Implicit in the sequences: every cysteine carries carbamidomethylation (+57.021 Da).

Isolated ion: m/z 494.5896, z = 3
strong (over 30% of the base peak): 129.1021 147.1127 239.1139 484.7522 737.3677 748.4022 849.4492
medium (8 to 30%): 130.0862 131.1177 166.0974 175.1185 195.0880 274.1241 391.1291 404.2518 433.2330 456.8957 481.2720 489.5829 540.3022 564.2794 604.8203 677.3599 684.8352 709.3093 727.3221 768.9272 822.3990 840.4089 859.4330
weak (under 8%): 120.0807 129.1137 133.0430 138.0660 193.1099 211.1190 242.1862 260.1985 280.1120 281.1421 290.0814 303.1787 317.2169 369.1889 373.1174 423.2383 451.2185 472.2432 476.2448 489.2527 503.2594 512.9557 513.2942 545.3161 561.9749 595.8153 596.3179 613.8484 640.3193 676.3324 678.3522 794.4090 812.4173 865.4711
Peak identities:
129.1137,Imm-R
133.0430,Imm-C(cam)
175.1185,y1
274.1241,b2
303.1787,y2
369.1889,y6 2+
373.1174,internal CET-H2O
391.1291,internal CET
433.2330,y7 2+
456.8957,y11 3+
481.2720,y8-NH3 2+
503.2594,y4
540.3022,y9 2+
595.8153,y10-H2O 2+
596.3179,y10-NH3 2+
604.8203,y10 2+
640.3193,y5
676.3324,y11-NH3 2+
684.8352,y11 2+
737.3677,y6
865.4711,y7
Potential peptides:
* ICETLKPHAEQR - 99%
Mods: only the fixed ones; Chemical formula: C62H104N20O20S; Calculated mass: 1480.7456 Da; Matched intensity: 26%; Cleavages seen: 9 of 11; Observed mass: 1480.747 Da
Looks chimeric with: HTAICSGIK, 2+, precursor 493.76. Ions: y1 147.1127, b2 239.1139, y2 260.1985, y3 317.2169, y4 404.2518, b4 423.2383, y5 564.2794, b7 727.3221, y7 748.4022, b8 840.4089, y8 849.4492

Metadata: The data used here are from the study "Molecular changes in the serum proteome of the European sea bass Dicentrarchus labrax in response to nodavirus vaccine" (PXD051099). Organism: Dicentrarchus labrax. The sample: material: blood serum. Proteolysis: trypsin. Analysis was carried out on Orbitrap Exploris 480.